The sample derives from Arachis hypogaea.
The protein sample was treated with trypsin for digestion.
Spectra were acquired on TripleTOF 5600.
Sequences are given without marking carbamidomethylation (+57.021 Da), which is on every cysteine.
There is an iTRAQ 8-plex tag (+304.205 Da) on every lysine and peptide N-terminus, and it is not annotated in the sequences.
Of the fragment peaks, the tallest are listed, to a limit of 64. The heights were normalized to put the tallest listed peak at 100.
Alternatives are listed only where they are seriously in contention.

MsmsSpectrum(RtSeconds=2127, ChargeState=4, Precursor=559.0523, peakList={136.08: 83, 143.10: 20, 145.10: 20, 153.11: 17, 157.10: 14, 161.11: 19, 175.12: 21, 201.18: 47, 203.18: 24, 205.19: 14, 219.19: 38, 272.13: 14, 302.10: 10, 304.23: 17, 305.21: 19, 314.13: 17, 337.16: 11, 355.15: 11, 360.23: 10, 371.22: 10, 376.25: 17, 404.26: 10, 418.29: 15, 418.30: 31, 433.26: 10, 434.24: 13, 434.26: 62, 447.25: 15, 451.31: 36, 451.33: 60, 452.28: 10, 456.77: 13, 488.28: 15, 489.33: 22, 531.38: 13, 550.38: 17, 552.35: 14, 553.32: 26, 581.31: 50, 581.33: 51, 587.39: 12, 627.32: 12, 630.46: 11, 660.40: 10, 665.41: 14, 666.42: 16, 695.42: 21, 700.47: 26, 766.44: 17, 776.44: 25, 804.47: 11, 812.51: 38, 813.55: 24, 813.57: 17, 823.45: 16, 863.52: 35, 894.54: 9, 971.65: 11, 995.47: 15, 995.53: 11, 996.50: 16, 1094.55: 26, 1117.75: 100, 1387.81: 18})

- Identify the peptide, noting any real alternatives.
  {"EFLEDGVYIPTDVK": "99%"}

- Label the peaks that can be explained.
  136.08 (Imm-Y); 434.26 (b1); 451.33 (y1); 581.33 (b2); 863.52 (y5); 1094.55 (b7); 553.32 (a2); 305.21 (tag ion); 550.38 (y2); 766.44 (y4); 314.13 (int. PTD); 823.45 (b4); 666.42 (a3); 995.47 (b6); 665.41 (y3)